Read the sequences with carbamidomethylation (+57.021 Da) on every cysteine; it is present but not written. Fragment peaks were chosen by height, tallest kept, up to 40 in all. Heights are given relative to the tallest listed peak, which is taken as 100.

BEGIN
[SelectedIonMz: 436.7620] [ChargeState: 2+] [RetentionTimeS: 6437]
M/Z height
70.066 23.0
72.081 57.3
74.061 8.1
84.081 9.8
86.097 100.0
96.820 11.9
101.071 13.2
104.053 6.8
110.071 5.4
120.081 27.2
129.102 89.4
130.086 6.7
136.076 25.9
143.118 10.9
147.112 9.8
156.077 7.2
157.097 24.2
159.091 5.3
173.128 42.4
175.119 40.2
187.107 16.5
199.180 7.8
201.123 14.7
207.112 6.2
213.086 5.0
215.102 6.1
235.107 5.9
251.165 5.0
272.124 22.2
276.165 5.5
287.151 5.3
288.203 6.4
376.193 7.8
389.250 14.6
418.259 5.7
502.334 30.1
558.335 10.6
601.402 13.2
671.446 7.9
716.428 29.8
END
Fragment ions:
86.10,immonium L/I
129.10,a2
72.08,immonium V
175.12,y1
502.33,y4
716.43,y6
157.10,b2
272.12,b3
187.11,VD-CO internal
389.25,y3
601.40,y5
74.06,immonium T
215.10,VD internal
276.17,y2
Best candidate: GVDVLLTR [secure]
Modified residues: none
Theoretical neutral mass: 871.5127 Da
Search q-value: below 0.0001
Neutral mass: 871.509 Da
Order taken from the database: G1-V2

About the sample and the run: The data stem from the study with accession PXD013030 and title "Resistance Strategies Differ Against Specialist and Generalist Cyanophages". Recorded for this sample: organism: Synechococcus; treatment: cyanophage infection. Protein cleavage by trypsin. MS instrument: Q Exactive | fragmentation: HCD.